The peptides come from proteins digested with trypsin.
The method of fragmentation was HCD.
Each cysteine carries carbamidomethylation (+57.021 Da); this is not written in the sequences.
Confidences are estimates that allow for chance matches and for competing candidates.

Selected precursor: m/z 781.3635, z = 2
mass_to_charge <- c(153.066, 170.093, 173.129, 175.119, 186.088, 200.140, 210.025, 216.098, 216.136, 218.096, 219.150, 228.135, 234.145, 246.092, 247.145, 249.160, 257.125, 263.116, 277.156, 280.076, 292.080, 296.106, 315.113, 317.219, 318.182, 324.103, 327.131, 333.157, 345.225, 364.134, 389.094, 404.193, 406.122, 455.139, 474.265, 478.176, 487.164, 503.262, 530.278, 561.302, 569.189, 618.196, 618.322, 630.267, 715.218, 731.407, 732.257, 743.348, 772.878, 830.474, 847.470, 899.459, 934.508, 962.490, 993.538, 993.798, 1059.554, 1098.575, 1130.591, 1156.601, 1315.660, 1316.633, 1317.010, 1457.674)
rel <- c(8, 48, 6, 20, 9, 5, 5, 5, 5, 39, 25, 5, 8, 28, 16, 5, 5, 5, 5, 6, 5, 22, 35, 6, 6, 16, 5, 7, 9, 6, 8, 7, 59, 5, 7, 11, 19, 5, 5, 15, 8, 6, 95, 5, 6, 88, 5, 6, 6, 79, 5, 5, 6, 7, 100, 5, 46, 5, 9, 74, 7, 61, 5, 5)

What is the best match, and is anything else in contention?
NMCYYVLGSEAVR (secure)

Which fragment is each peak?
| m/z | ion |
|---|---|
| 175.119 | y1 +R |
| 345.225 | y3 +AV |
| 474.265 | y4 +E |
| 561.302 | y5 +S |
| 618.322 | y6 +G |
| 731.407 | y7 +L |
| 830.474 | y8 +V |
| 993.538 | y9 +Y |
| 1156.601 | y10 +Y |
| 1316.633 | y11 +C |
| 246.092 | b2 +NM |
| 406.122 | b3 +C |
| 569.189 | b4 +Y |
| 732.257 | b5 +Y |
| 389.094 | b3-NH3 |
| 715.218 | b5-NH3 |
| 218.096 | a2 |
| 292.080 | int MC |
| 296.106 | int CY-CO |
| 324.103 | int CY |
| 455.139 | int MCY |
| 487.164 | int CYY |